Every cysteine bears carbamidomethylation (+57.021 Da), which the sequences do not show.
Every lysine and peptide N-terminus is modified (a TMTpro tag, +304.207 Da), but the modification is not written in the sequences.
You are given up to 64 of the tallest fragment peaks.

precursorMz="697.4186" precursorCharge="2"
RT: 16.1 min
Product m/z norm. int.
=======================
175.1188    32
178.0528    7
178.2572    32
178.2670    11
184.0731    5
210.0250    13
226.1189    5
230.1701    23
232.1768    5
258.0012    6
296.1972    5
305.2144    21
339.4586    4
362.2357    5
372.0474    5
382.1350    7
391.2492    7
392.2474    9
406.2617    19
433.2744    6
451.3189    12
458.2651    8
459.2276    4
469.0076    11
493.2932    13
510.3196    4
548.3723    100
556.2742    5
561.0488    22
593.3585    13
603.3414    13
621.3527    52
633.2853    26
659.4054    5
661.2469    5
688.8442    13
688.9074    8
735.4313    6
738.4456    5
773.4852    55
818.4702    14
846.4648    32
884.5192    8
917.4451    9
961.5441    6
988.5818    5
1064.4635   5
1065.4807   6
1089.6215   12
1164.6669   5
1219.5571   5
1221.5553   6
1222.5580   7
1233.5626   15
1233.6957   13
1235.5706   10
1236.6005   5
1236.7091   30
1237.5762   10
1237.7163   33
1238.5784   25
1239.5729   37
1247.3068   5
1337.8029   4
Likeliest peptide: TSQPQPK (0.95)
Formula: C49[13C]14H106N12[15N]4O18
Mass error: +0.3 ppm
Bond coverage: 5 of 6
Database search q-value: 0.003
Precursor neutral mass: 1392.823 Da
Stretches of unproven order: P4-Q5
Marked peaks:
  305.2144 whole tag
  406.2617 b1
  451.3189 y1
  493.2932 b2
  548.3723 y2
  593.3585 a3
  603.3414 b3-H2O
  621.3527 b3
  659.4054 y3-NH3
  688.9074 parent-NH3++
  773.4852 y4
  818.4702 a5
  846.4648 b5
  884.5192 y5-NH3
  988.5818 y6

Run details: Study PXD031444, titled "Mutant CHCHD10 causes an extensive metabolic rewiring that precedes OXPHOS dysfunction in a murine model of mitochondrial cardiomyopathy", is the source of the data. Species sampled: Mus musculus. Sample details: material: heart. The digest was prepared with trypsin. Instrument: Orbitrap Fusion Lumos; fragmentation: HCD.